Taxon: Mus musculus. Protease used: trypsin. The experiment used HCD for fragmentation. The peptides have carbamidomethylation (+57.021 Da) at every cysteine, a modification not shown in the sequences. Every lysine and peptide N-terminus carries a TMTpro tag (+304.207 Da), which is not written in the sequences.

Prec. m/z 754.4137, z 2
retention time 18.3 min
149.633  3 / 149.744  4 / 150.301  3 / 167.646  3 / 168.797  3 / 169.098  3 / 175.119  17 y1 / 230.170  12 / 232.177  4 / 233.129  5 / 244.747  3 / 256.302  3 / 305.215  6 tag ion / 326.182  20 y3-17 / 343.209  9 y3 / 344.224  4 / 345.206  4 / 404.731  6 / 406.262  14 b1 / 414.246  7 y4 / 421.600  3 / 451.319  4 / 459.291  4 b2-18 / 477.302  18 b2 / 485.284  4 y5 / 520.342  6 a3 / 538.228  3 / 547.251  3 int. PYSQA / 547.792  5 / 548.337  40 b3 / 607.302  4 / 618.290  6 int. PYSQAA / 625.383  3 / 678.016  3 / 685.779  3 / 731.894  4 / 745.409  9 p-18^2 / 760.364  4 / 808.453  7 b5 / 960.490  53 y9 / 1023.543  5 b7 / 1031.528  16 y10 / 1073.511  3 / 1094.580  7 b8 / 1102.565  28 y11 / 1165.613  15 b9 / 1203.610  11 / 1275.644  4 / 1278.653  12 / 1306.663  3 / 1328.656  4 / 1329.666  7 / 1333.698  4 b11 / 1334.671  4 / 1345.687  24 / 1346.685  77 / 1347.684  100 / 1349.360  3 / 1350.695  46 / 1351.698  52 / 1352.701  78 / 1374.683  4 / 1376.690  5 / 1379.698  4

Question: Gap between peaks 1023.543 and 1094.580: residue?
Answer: The step is 71.037; alanine (A) has residue mass 71.037 and matches it.

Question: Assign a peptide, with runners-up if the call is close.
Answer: TAAPYSQAAPAR
Probability correct: 99%

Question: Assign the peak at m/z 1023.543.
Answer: Peak at m/z 1023.543, assigned b7: the first 7 residues (TAAPYSQ), charge 1+.

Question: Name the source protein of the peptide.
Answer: Rabphilin-3A (Rph3a, P47708), residues 346 to 357.

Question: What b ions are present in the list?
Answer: b1, b2, b3, b5, b7, b8, b9 and b11.

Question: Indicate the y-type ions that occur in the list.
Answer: y1, y3, y4, y5, y9, y10 and y11.